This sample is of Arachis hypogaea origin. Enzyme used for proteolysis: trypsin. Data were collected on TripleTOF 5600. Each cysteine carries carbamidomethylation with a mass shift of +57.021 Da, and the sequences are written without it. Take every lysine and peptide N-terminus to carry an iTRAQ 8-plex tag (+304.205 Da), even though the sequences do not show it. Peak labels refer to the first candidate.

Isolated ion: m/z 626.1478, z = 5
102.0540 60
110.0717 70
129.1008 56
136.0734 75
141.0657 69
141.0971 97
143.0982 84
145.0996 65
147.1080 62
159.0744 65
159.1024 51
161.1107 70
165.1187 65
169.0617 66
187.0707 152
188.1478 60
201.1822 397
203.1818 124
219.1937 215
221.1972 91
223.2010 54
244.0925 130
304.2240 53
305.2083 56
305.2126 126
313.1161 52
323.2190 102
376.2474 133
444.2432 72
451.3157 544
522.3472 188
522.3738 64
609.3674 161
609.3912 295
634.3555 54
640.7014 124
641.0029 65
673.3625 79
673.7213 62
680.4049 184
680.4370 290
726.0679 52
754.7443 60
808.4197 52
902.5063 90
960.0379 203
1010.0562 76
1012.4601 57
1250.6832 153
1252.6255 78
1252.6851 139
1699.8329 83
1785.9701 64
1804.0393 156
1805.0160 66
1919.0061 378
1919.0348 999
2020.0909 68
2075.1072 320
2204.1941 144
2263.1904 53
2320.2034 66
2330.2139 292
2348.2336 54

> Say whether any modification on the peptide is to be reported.
No modification to report.

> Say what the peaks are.
451.3157	y(1)
522.3472	y(2)
609.3912	y(3)
680.4370	y(4)
376.2474	b(1)
1804.0393	b(12)
902.5063	b(12)^2+
1919.0348	b(13)
960.0379	b(13)^2+
673.3625	b(14)^3+
2075.1072	b(15)
2204.1941	b(16)
2348.2336	b(18)
2330.2139	b(18)-H2O
1250.6832	b(20)-H2O^2+
141.0657	int(AS-H2O)
159.0744	int(AS)
169.0617	int(GE-H2O)
187.0707	int(GE)
244.0925	int(GEG)
102.0540	immonium E
305.2126	whole tag

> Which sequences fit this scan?
AVKPRPGGSETDDVGEGSVASAK - 99%

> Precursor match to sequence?
By calculation the m/z is 626.1490, which means an error of -1.9 ppm.